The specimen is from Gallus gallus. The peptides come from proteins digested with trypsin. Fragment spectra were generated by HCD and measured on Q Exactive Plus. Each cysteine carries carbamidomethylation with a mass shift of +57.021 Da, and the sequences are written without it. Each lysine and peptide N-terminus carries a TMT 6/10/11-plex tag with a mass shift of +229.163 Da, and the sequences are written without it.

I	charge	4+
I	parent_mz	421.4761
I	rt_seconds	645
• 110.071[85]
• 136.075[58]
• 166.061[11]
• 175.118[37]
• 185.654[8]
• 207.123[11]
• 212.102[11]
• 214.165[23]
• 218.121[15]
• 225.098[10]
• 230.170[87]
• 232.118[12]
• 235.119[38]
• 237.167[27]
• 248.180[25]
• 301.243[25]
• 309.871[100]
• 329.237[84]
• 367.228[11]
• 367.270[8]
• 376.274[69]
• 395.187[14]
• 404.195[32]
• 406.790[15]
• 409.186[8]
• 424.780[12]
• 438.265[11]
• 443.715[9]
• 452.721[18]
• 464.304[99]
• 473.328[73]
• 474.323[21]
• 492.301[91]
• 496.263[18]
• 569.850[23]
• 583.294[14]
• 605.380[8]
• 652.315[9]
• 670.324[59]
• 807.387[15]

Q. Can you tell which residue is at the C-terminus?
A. R, arginine.

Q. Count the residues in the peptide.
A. 13 residues.

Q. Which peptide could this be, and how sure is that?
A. VYISSPHSSPSHR, confident, 99%

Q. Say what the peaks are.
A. 464.30 -> a2+, 492.30 -> b2+, 230.17 -> whole tag, 110.07 -> immonium H, 329.24 -> b1+, 670.32 -> y6+, 136.08 -> immonium Y, 235.12 -> int PH, 175.12 -> y1+, 404.20 -> y7++, 301.24 -> a1+, 496.26 -> y4+, 452.72 -> y8++, 807.39 -> y7+, 395.19 -> y7-H2O++, 583.29 -> y5+, 207.12 -> int PH-CO, 225.10 -> int HS, 652.32 -> y6-H2O+, 443.72 -> y8-H2O++, 605.38 -> b3+

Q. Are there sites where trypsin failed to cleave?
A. Count: 0.

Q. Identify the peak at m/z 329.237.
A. m/z 329.237: b1+, the first residue (V), charge 1+.

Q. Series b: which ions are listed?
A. b1, b2 and b3.